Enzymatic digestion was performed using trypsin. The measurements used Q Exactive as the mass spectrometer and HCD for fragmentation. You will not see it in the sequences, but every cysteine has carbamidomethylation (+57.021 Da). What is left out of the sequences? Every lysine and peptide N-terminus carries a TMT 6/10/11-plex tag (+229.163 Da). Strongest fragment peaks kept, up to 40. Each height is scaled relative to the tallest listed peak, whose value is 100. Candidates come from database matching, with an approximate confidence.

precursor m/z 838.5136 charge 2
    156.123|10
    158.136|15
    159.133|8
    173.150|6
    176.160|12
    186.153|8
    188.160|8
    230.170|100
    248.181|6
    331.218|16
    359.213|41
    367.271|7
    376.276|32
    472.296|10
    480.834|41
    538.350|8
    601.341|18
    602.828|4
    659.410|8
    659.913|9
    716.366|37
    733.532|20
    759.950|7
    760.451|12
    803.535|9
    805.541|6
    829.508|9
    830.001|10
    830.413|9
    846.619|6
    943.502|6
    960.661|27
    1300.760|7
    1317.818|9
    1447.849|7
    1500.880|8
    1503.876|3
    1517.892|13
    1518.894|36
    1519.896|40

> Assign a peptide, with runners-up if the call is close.
ELEDNLKK
Probability correct: 0.99

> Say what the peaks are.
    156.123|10 ?
    158.136|15 ?
    159.133|8 ?
    173.150|6 ?
    176.160|12 ?
    186.153|8 ?
    188.160|8 ?
    230.170|100 cleaved tag
    248.181|6 ?
    331.218|16 a1
    359.213|41 b1
    367.271|7 ?
    376.276|32 y1
    472.296|10 b2
    480.834|41 y4++
    538.350|8 y5++
    601.341|18 b3
    602.828|4 ?
    659.410|8 y7++
    659.913|9 y7++ isotope
    716.366|37 b4
    733.532|20 y2
    759.950|7 ?
    760.451|12 ?
    803.535|9 ?
    805.541|6 ?
    829.508|9 precursor-H2O++
    830.001|10 precursor-NH3++
    830.413|9 b5
    846.619|6 y3
    943.502|6 b6
    960.661|27 y4
    1300.760|7 b7
    1317.818|9 y7
    1447.849|7 ?
    1500.880|8 ?
    1503.876|3 ?
    1517.892|13 ?
    1518.894|36 ?
    1519.896|40 ?

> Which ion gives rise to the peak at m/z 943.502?
That peak, m/z 943.502, is b6: the first 6 residues (ELEDNL), charge 1+.

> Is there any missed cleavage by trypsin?
1 (after K7).